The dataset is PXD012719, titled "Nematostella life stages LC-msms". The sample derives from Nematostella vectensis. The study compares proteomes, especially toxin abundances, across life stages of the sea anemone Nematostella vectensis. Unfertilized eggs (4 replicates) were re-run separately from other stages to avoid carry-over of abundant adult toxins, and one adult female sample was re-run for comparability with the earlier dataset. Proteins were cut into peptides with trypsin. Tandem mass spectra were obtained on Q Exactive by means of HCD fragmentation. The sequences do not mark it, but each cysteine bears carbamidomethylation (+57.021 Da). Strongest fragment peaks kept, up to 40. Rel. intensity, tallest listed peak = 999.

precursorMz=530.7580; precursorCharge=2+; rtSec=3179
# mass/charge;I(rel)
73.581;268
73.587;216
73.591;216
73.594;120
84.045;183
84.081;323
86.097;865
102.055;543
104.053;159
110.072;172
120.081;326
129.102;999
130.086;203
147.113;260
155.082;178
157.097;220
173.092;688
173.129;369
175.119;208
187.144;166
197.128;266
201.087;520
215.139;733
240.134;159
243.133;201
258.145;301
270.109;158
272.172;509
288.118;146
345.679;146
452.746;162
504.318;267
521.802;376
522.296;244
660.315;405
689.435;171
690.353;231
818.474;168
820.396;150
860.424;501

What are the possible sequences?
1. AESLECVPR (firm, 99%)

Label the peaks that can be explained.
- 175.12: y1
- 272.17: y2
- 660.32: y5
- 860.42: y7
- 201.09: b2
- 288.12: b3
- 270.11: b3-H2O
- 173.09: a2
- 84.05: E-H2O immonium
- 86.10: L/I immonium
- 102.06: E immonium

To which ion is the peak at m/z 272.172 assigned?
The ion at m/z 272.172 is y2, corresponding to the last 2 residues (PR), charge 1+.

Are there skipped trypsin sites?
Count: 0.

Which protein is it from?
T-complex protein 1 subunit theta (NEMVEDRAFT_v1g244189, A7SBU6), residues 441 to 449.